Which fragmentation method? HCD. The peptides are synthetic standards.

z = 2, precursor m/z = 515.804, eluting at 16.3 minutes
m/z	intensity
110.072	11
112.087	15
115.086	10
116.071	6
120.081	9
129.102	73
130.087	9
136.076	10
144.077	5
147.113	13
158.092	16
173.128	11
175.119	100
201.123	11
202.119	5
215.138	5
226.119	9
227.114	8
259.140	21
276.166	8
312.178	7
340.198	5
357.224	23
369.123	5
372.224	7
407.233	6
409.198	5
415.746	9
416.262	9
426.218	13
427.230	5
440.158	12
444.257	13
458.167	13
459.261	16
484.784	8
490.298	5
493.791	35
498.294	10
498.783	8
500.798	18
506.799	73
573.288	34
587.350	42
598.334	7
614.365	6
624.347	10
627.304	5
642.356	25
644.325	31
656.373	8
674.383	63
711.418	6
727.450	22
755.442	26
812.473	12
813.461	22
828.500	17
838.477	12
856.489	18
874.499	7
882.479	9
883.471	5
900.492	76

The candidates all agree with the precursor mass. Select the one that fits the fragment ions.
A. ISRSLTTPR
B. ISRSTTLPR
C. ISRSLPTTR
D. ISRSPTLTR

ISRSPTLTR (D). Ion matches (b and y): 9 for A, 9 for B, 11 for C and 13 for D.

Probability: 99%
Peak assignments: 175.119 [y1]; 276.166 [y2]; 490.298 [y4]; 587.350 [y5]; 674.383 [y6]; 415.746 [y7(2+)]; 459.261 [y8(2+)]; 201.123 [b2]; 357.224 [b3]; 444.257 [b4]; 642.356 [b6]; 755.442 [b7]; 856.489 [b8]; 158.092 [y1-NH3]; 259.140 [y2-NH3]; 372.224 [y3-NH3]; 656.373 [y6-H2O]; 812.473 [y7-H2O]; 813.461 [y7-NH3]; 407.233 [y7-NH3(2+)]; 900.492 [y8-NH3]; 340.198 [b3-NH3]; 427.230 [b4-NH3]; 624.347 [b6-H2O]; 838.477 [b8-H2O]; 173.128 [a2]; 416.262 [a4]; 614.365 [a6]; 727.450 [a7]; 506.799 [precursor-H2O(2+)]; 215.138 [int. TL]; 112.087 [imm(R-NH3)]